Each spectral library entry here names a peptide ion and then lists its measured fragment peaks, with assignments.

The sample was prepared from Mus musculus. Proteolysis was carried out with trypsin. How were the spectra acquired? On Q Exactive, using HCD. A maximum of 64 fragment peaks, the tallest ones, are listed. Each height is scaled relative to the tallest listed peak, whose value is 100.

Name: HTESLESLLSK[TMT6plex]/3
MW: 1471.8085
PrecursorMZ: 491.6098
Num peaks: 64
102.055 12 E immonium
110.071 35 H immonium
120.081 4
136.076 3
155.118 2
166.097 2
173.128 10 int. SL-CO
175.119 4
176.159 2
181.060 5
195.087 4
199.071 6
199.107 2
199.180 3
201.123 6 int. SL
211.118 2 a2
221.103 2 b2-H2O
227.102 2
230.170 21 cleaved tag
231.097 2 int. TE
239.113 21 b2
248.180 9
300.119 2 int. TES-H2O
306.119 6
312.155 3
318.130 2 int. TES
321.682 2
324.130 3
329.238 4
332.135 2
350.146 2 b3-H2O
368.156 6 b3
376.275 40 y1
419.167 3
435.923 7
437.177 10 b4-H2O
445.297 3 y2-H2O
455.188 12 b4
462.304 3
463.307 100 y2
473.291 3
473.328 4
522.266 3
532.251 3
540.277 6 b10-H2O^2
545.304 3
550.261 12 b5-H2O
558.380 4 y3-H2O
568.271 13 b5
576.391 35 y3
642.356 5
679.303 6 b6-H2O
689.473 2 y4
697.314 12 b6
702.436 2
748.324 5
756.352 2 a7
766.335 22 b7-H2O
776.504 2 y5
784.345 9 b7
851.422 2
879.420 3 b8-H2O
1030.500 2
1032.891 2
Match confidence: confident, 99%

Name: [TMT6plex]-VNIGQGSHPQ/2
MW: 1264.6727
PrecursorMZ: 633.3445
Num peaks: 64
100.113 5
101.071 5 Q immonium
110.072 100 H immonium
115.087 3
116.071 3
120.081 3
136.076 4
136.570 3
136.646 3
147.076 41 y1
158.092 3
165.362 4
173.149 3
175.119 15
176.159 3
197.103 5
203.969 3
204.106 3
204.183 3
227.102 14 y2-NH3
230.170 33 cleaved tag
235.119 7 int. HP
244.129 93 y2
248.181 6
257.755 3
258.360 4
301.243 7 a1
307.197 3
329.238 13 b1
336.610 4
337.060 3
337.513 4
345.167 3
363.177 4 y3-H2O
367.229 6
376.276 6
443.282 20 b2
458.072 3
459.251 4
459.506 3
497.784 4
502.777 4 b8-H2O^2
504.288 4
528.371 12 a3
556.365 14 b3
613.387 12 b4
659.801 3
660.232 3
661.475 4
661.855 3
713.452 7 a5
741.446 14 b5
798.466 17 b6
857.503 18 a7
867.490 10 b7-H2O
885.499 31 b7
994.561 10 a8
1022.559 5 b8
1030.646 4
1031.368 3
1031.482 3
1033.058 3
1033.789 4
1033.913 4
Match confidence: confident, 99%

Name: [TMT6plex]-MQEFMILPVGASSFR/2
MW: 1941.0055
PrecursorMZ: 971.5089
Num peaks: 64
104.053 6 M immonium
112.087 5 R-NH3 immonium
115.086 5
120.081 18 F immonium
158.092 11 y1-NH3
169.133 11 int. PV-CO
173.149 8
175.118 38 y1
175.156 5
186.152 7
188.159 6
190.097 4
197.128 7 int. PV
207.112 5
230.169 100 cleaved tag
248.180 7
254.149 12 int. PVG
258.108 5 int. QE
272.171 12
297.191 4
305.160 8 y2-NH3
322.186 6 y2
325.186 9 int. PVGA
333.214 26 a1
361.209 40 b1
376.274 4
378.236 4
392.192 5 y3-NH3
405.175 5 int. QEF
409.218 4 y3
461.273 8 a2
489.268 24 b2
496.249 4 y4
590.315 14 a3
607.281 4 y6-NH3
618.310 34 b3
624.308 6 y6
737.383 9 a4
765.377 32 b4
803.403 9 y8-NH3
820.428 28 y8
868.422 6 a5
896.418 39 b5
933.512 13 y9
963.002 6 parent-NH3^2
981.507 4 a6
1009.501 23 b6
1046.595 8 y10
1047.599 8 y10 M+1
1122.585 13 b7
1123.588 16 b7 M+1
1177.636 8 y11
1178.639 11 y11 M+1
1324.703 7 y12
1325.707 16
1453.748 4 y13
1454.748 10
1582.807 13
1713.847 10
1768.862 4
1770.868 6
1784.885 6
1785.885 19
1787.893 23
Match confidence: confident, 99%

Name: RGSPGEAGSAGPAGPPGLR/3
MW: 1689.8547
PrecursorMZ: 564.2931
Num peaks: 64
101.071 29
102.055 9 E immonium
102.103 18
115.087 18
141.102 23
150.102 10
155.081 40
166.097 13
169.097 18
172.108 23
175.119 31 y1
198.087 18
211.119 13
226.118 21 int. AGP
228.145 15
230.170 36
270.169 9 y5^2
301.162 9 b3
311.182 15
328.161 9 b7^2
337.201 10
339.176 12
344.213 10
381.234 12
382.723 13 y8^2
391.182 9 b9-H2O^2
407.232 11
421.229 13
442.278 19 y4
451.263 8
455.236 11 b5
458.251 11
463.287 10
465.260 14
473.774 22
486.290 17
491.283 12
500.288 20
508.801 22
515.294 21
522.302 14 y5-NH3
535.807 11
539.330 41 y5
548.302 19
550.319 100
556.284 12 a6
584.278 57 b6
596.351 66 y6
655.315 10 b7
662.382 18
667.388 44 y7
701.394 9
712.336 20 b8
764.440 44 y8
771.371 11 a9
781.358 23 b9-H2O
799.369 17 b9
821.462 28 y9
842.408 20
899.431 17 a11
927.426 28 b11
942.509 9
943.508 11
945.512 12
Match confidence: confident, 99%

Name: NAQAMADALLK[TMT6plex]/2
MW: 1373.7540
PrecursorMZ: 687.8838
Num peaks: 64
101.071 58 Q immonium
104.053 12 M immonium
110.071 5
113.071 5
136.076 4
141.065 10
155.081 6
158.092 29 a2
169.060 3 b2-NH3
172.108 11 int. AQ-CO
175.090 6 int. AM-CO
182.092 8
183.076 6
186.087 30 b2
187.071 4 int. AD
200.103 32 int. AQ
203.085 8 int. AM
203.113 7
210.087 5
228.097 4
230.170 47 cleaved tag
238.082 7
248.180 11
252.097 3
254.113 4
255.108 5
257.124 4
258.108 9 int. ADA
271.139 9 int. AQA
279.108 8
280.092 12
281.124 9
282.108 4
296.135 9 b3-H2O
297.119 23 b3-NH3
299.134 12
300.154 5 int. DAL
314.117 13
314.145 67 b3
317.127 5
318.111 9 int. MAD
331.143 6 int. QAM
340.161 6
351.129 4
352.161 6
368.156 12 b4-NH3
371.191 4 int. ADAL
376.275 100 y1
385.154 5
385.182 32 b4
388.164 5
389.148 7 int. AMAD
423.198 5
489.359 80 y2
490.317 4
499.196 8 b5-NH3
570.233 4 b6-NH3
577.350 4
602.443 39 y3
673.480 54 y4
788.506 39 y5
859.543 41 y6
990.583 27 y7
1061.621 19 y8
Match confidence: confident, 99%